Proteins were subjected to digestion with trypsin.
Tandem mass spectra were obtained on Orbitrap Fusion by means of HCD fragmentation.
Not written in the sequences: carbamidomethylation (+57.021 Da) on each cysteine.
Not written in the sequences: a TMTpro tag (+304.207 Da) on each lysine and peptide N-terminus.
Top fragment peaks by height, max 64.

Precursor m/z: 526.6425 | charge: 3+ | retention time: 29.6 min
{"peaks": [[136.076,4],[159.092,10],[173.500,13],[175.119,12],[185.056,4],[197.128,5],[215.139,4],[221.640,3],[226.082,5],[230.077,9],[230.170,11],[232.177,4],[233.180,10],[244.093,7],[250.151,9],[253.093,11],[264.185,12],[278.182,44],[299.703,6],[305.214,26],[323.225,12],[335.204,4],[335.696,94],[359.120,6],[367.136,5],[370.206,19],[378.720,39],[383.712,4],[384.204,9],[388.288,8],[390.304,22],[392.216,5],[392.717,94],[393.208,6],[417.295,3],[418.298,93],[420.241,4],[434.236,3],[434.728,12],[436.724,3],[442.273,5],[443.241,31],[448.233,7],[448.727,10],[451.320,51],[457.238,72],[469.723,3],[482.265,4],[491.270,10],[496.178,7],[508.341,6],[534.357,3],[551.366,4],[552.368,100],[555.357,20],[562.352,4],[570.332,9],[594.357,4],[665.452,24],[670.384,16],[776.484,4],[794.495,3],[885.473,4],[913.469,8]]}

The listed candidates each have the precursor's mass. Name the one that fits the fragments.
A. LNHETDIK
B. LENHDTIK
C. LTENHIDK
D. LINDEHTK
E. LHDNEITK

E, namely LHDNEITK. Ion types: b and y; matched: 3 for A, 5 for B, 2 for C, 3 for D and 12 for E.

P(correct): 0.99
Peak identities:
int(IT-18)	197.128
int(IT)	215.139
int(NE-18)	226.082
int(DN)	230.077
int(NE)	244.093
int(HD)	253.093
b2^2	278.182
tag ion	305.214
b3^2	335.696
int(DNE)	359.120
int(HDN)	367.136
b4-18^2	383.712
b4-17^2	384.204
a1	390.304
b4^2	392.717
b1	418.298
b5-18^2	448.233
b5-17^2	448.727
y1	451.320
b5^2	457.238
int(HDNE)	496.178
y2-18	534.357
y2	552.368
b2	555.357
y3	665.452
b3	670.384
y4-18	776.484
y4	794.495
a5	885.473
b5	913.469